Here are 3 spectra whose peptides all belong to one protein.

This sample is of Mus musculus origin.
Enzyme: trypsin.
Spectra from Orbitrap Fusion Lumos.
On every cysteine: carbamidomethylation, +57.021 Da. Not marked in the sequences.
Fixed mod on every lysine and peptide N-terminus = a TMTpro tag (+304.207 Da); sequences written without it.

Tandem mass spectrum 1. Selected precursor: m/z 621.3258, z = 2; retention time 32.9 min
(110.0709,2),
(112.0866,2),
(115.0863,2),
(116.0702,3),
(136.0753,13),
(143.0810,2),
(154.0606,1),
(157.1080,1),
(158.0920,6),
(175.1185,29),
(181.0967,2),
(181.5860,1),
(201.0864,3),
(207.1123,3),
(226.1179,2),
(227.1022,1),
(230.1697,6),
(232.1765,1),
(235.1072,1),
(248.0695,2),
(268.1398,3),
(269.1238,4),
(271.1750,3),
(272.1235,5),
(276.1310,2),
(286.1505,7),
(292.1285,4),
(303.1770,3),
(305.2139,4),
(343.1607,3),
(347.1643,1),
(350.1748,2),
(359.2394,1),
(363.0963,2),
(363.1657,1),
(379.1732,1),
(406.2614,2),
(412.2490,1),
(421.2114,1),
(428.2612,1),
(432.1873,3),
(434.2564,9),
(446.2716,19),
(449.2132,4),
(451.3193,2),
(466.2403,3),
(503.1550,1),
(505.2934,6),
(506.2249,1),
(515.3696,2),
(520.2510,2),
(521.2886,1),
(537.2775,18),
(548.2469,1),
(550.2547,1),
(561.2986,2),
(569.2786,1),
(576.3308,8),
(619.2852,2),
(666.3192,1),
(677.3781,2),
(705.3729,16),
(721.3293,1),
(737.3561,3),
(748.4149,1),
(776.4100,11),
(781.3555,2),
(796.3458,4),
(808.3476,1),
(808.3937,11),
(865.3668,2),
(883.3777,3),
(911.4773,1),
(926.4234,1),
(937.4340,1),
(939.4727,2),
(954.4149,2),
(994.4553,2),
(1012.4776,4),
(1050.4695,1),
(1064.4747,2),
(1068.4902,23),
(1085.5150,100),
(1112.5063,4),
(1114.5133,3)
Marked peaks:
| m/z | ion |
|---|---|
| 175.1185 | y1 |
| 537.2775 | y4 |
| 705.3729 | b4 |
| 136.0753 | immonium Y |
| 776.4100 | b5 |
| 808.3937 | y7 |
| 434.2564 | b1 |
| 576.3308 | b3 |
| 286.1505 | y2-NH3 |
| 158.0920 | y1-NH3 |
| 505.2934 | b2 |
| 272.1235 | internal AAE |
| 305.2139 | cleaved tag |
| 449.2132 | y3-NH3 |
| 303.1770 | y2 |
| 343.1607 | internal AAEA |
| 737.3561 | y6 |
| 466.2403 | y3 |
| 406.2614 | a1 |
| 112.0866 | immonium R-NH3 |
| 939.4727 | b6 |
| 520.2510 | y4-NH3 |
| 677.3781 | a4 |
| 363.1657 | internal AYQ |
| 157.1080 | y1-H2O |
| 911.4773 | a6 |
| 748.4149 | a5 |
| 666.3192 | y5 |
Peptide call: EAAEAYQR (99%)
Another precursor seems to contribute: ESCDSALR [z=2] - y3 359.2394, y4 446.2716, b2 521.2886, y5 561.2986, y6 721.3293, b4 796.3458, b5 883.3777, b6 954.4149

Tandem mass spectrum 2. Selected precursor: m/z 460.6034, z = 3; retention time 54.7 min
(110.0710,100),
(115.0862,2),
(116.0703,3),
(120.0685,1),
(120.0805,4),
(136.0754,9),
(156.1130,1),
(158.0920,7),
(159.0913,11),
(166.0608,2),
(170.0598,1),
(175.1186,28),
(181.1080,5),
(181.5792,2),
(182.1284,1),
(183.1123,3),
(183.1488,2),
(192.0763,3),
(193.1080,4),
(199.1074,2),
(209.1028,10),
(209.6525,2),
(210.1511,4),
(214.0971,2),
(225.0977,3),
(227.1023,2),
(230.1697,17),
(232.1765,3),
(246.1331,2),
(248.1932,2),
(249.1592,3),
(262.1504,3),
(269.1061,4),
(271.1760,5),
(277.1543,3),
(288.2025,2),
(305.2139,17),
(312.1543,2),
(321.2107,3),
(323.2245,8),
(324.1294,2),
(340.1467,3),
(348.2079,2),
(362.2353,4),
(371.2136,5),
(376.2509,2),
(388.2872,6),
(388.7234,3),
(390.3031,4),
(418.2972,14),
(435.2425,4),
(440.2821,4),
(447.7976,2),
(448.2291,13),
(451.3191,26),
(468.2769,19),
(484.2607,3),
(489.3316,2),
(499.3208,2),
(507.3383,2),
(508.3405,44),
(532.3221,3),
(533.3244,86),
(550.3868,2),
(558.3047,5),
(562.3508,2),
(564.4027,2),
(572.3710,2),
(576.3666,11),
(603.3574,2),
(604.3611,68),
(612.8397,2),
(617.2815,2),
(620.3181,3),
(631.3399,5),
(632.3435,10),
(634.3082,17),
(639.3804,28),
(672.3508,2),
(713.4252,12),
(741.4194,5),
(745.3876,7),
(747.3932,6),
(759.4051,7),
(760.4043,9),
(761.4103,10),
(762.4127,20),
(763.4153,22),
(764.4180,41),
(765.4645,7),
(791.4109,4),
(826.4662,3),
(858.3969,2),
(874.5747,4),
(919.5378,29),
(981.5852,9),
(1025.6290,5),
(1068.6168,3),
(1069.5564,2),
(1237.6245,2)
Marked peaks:
| m/z | ion |
|---|---|
| 110.0710 | immonium H |
| 533.3244 | b2 |
| 604.3611 | b3 |
| 508.3405 | y2 |
| 639.3804 | y3 |
| 451.3191 | y1 |
| 305.2139 | cleaved tag |
| 418.2972 | b1 |
| 713.4252 | a4 |
| 576.3666 | a3 |
| 209.1028 | internal AH |
| 741.4194 | b4 |
| 181.1080 | internal AH-CO |
| 371.2136 | b4++ |
| 390.3031 | a1 |
| 269.1061 | internal HM |
| 388.7234 | y4++ |
| 324.1294 | internal DAH |
Peptide call: LDAHMGK (99%)

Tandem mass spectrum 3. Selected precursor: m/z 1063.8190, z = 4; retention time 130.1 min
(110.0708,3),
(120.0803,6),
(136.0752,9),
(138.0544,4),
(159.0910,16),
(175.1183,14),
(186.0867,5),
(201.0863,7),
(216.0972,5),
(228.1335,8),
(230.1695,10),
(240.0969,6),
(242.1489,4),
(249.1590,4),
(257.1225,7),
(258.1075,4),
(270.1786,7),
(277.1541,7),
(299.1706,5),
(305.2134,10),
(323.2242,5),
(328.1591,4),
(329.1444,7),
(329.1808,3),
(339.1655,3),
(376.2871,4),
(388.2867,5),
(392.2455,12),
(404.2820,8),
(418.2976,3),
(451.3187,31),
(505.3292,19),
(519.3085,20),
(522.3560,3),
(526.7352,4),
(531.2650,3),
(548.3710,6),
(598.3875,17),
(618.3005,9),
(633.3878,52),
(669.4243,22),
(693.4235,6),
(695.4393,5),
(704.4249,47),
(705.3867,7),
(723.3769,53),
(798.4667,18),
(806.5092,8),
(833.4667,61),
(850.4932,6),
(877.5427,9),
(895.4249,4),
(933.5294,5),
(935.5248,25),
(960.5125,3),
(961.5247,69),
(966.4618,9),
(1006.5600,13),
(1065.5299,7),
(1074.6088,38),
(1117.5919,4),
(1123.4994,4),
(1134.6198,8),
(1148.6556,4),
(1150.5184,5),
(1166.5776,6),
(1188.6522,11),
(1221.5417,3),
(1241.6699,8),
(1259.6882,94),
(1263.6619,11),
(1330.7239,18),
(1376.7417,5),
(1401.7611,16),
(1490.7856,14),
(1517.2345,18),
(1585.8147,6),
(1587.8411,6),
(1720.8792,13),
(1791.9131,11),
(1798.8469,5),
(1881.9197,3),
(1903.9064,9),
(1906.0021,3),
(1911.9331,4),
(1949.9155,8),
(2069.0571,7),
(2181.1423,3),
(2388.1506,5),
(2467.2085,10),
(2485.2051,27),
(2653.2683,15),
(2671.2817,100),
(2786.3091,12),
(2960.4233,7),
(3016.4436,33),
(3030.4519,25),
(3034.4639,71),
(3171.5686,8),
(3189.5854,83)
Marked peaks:
| m/z | ion |
|---|---|
| 1259.6882 | b9 |
| 961.5247 | b6 |
| 833.4667 | b5 |
| 633.3878 | b3 |
| 704.4249 | b4 |
| 1074.6088 | b7 |
| 451.3187 | y1 |
| 935.5248 | y5 |
| 669.4243 | y3 |
| 505.3292 | b2 |
| 1330.7239 | b10 |
| 798.4667 | y4 |
| 598.3875 | y2 |
| 1401.7611 | b11 |
| 159.0910 | immonium W |
| 1490.7856 | y10 |
| 1006.5600 | y6 |
| 1720.8792 | y12 |
| 392.2455 | b1 |
| 1188.6522 | b8 |
| 1263.6619 | y8 |
| 1791.9131 | y13 |
| 305.2134 | cleaved tag |
| 136.0752 | immonium Y |
| 228.1335 | internal IN |
| 1134.6198 | y7 |
| 1241.6699 | b9-H2O |
| 201.0863 | internal AE |
| 277.1541 | internal LY |
| 270.1786 | internal LGV |
| 257.1225 | internal NAA |
| 329.1444 | internal QAE |
| 120.0803 | immonium F |
| 240.0969 | internal EQ-H2O |
| 1587.8411 | b12 |
| 299.1706 | internal INA |
| 186.0867 | internal NA |
| 1376.7417 | y9 |
| 216.0972 | internal TN |
| 933.5294 | a6 |
| 328.1591 | internal NAAA |
| 242.1489 | internal IQ |
| 1117.5919 | y7-NH3 |
| 249.1590 | internal LY-CO |
| 258.1075 | internal EQ |
| 329.1808 | internal TNL |
| 110.0708 | immonium H |
| 2181.1423 | y16 |
Peptide call: SIQAEQINAAAWTNLGVLYLATENIEQAHEAFK (99%)

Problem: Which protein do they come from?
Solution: Superkiller complex protein 3 (Skic3, F8VPK0).